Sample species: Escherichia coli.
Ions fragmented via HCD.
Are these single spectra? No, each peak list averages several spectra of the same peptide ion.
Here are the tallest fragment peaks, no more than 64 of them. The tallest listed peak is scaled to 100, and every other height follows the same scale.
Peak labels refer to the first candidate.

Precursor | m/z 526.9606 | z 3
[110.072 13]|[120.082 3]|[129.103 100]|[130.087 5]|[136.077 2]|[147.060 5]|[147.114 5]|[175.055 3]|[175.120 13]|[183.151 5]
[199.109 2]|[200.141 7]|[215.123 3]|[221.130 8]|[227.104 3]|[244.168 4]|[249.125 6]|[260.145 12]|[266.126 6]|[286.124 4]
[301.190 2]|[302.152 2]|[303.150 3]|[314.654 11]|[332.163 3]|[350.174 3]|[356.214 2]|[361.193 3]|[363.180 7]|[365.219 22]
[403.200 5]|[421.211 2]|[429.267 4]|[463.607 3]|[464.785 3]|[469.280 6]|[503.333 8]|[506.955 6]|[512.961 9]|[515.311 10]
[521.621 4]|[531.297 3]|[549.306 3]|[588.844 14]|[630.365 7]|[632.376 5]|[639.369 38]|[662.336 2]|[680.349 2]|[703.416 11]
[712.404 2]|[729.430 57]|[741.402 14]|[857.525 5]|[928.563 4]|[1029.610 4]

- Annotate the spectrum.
  120.082 is F immonium | 175.120 is y1 | 199.109 is internal PE-CO | 200.141 is internal AK | 221.130 is internal TF-CO | 227.104 is internal PE | 249.125 is internal TF | 301.190 is internal TAK | 302.152 is b2 | 332.163 is internal TFT-H2O | 350.174 is internal TFT | 356.214 is y6-H2O++ | 365.219 is y6++ | 403.200 is b3 | 421.211 is internal TFTA | 429.267 is y7++ | 464.785 is y8++ | 469.280 is y12+++ | 503.333 is y4 | 515.311 is y9++ | 588.844 is y10++ | 630.365 is y11-H2O++ | 632.376 is y5 | 639.369 is y11++ | 703.416 is y12++ | 712.404 is y6-NH3 | 729.430 is y6 | 857.525 is y7 | 928.563 is y8 | 1029.610 is y9

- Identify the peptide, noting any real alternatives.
  [Acetyl]-MKTFTAKPETVKR (very strong, 99%)